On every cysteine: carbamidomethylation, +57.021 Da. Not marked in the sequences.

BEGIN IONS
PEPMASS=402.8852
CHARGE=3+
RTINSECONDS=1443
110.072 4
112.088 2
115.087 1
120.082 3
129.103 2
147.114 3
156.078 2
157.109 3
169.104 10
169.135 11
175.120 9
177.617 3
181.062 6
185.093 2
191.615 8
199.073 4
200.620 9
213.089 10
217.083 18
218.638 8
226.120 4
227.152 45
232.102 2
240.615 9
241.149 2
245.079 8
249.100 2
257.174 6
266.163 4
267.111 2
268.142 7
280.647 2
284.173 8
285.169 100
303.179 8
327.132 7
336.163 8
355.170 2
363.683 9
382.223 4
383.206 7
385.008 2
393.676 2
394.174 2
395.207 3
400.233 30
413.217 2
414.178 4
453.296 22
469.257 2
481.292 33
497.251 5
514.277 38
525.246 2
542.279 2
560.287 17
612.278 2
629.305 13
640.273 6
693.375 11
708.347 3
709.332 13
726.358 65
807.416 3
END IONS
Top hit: RQPVPDNPQR (firm)
Mods: none
Precursor mass error: +6.0 ppm
Observed mass: 1205.634 Da
Identified fragments: [(285.17, "b2"), (726.36, "y6"), (514.28, "y4"), (481.29, "b4"), (400.23, "y3"), (453.30, "a4"), (629.31, "y5"), (709.33, "y6-NH3"), (693.38, "b6"), (213.09, "PD internal"), (363.68, "y6++"), (175.12, "y1"), (200.62, "y3++"), (191.62, "b3++"), (303.18, "y2"), (268.14, "b2-NH3"), (327.13, "PDN internal"), (383.21, "y3-NH3"), (257.17, "a2"), (497.25, "y4-NH3"), (226.12, "QP internal"), (382.22, "b3"), (157.11, "y1-H2O"), (807.42, "b7"), (395.21, "b7-H2O++"), (708.35, "y6-H2O"), (413.22, "y7++"), (185.09, "PD-CO internal"), (612.28, "y5-NH3"), (241.15, "b4++"), (355.17, "y6-NH3++"), (112.09, "immonium R-NH3")]

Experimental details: The sample material stems from Homo sapiens. The sample was digested using trypsin. Method used for fragmentation: HCD.